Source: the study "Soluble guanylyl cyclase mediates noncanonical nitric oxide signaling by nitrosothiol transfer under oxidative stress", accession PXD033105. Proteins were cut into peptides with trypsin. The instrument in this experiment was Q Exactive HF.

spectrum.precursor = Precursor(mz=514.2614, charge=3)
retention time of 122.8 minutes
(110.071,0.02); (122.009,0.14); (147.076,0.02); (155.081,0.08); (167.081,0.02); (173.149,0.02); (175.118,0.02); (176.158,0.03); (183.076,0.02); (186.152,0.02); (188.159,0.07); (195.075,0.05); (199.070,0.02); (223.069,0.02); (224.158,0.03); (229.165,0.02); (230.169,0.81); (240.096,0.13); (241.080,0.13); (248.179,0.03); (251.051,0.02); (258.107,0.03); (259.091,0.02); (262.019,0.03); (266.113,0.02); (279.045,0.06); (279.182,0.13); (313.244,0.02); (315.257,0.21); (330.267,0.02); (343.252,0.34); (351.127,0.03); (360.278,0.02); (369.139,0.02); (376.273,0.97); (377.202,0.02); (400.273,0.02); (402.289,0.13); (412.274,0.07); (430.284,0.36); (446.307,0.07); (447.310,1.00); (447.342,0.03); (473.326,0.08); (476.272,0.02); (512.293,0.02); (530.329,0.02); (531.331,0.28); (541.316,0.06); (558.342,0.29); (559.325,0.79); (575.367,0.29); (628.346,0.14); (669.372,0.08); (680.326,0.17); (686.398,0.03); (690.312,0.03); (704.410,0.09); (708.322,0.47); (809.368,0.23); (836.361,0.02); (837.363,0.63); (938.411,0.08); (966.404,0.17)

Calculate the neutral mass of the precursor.
(m/z − 1.00728) × 3 = 1539.762 Da.

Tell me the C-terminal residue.
K, lysine.

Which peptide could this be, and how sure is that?
[+229.1629]-LSEC[+45.9877]EEQAK[+229.1629]
Confidence: very high

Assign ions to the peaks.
{"y(2)++": 224.158, "tag ion": 230.169, "EQ-H2O internal": 240.096, "EE-H2O internal": 241.080, "EC[+45.9877]-CO internal": 251.051, "EQ internal": 258.107, "EE internal": 259.091, "EC[+45.9877] internal": 279.045, "a(1)": 315.257, "b(1)": 343.252, "y(1)": 376.273, "a(2)": 402.289, "b(2)-H2O": 412.274, "b(2)": 430.284, "y(2)": 447.310, "a(3)": 531.331, "b(3)-H2O": 541.316, "y(3)-NH3": 558.342, "b(3)": 559.325, "y(3)": 575.367, "a(4)": 680.326, "y(4)-H2O": 686.398, "b(4)-H2O": 690.312, "y(4)": 704.410, "b(4)": 708.322, "a(5)": 809.368, "b(5)": 837.363, "a(6)": 938.411, "b(6)": 966.404}

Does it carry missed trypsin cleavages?
Zero missed sites.

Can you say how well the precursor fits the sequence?
-3.6 ppm, based on a calculated m/z of 514.2632.

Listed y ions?
y1, y2, y3 and y4.

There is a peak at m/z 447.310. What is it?
m/z 447.310: y(2), the last 2 residues (AK), charge 1+.